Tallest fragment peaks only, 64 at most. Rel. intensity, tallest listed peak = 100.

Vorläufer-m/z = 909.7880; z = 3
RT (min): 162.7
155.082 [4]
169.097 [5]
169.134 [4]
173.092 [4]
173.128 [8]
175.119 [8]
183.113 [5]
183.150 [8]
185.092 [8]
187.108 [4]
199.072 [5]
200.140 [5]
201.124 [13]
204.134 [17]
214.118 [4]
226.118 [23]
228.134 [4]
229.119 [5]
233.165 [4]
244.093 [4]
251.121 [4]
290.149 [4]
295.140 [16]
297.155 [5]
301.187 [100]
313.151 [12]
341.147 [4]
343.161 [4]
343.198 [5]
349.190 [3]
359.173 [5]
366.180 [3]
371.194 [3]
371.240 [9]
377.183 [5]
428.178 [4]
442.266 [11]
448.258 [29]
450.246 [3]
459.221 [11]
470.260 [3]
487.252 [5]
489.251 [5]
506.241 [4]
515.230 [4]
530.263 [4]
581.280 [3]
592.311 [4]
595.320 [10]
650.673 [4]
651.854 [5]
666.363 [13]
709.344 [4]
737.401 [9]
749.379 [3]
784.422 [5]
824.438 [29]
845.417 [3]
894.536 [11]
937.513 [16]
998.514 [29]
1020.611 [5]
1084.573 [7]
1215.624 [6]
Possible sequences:
1. VKDVVENVDPQSMAMFISAAFFPGK: near certain, 99%
Molecular formula: C124H191N29O36S2
Calculated monoisotopic mass: 2726.3448 Da
Precursor error: -1.0 ppm
Matched intensity: 73%
Bonds covered: 15 of 24
Measured neutral mass: 2726.342 Da
Labelled peaks:
301.19  y3+
448.26  y4+
824.44  y8+
998.51  b9+
226.12  internal-PQ
204.13  y2+
937.51  y9+
295.14  internal-PQS-H2O
201.12  internal-IS
666.36  y6+
313.15  internal-PQS
442.27  b4+
595.32  y5+
737.40  y7+
173.13  internal-IS-CO
1084.57  y10+
1215.62  y11+
784.42  b7+
377.18  internal-SAAF
343.20  b3+
229.12  internal-VE
183.11  internal-IS-H2O
341.15  internal-DPQ
244.09  internal-EN
155.08  internal-PG
187.11  y2-NH3+
709.34  y13++
515.23  internal-PQSMA
214.12  internal-NV
290.15  internal-AAF
428.18  internal-DPQS
343.16  internal-VEN
366.18  internal-AFF

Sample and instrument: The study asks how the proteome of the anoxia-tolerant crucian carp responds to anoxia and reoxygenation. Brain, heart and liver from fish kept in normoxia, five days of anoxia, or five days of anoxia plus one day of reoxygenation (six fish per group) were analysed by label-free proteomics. The sample: organism: Carassius carassius. Proteins were subjected to digestion with trypsin. The instrument was Q Exactive.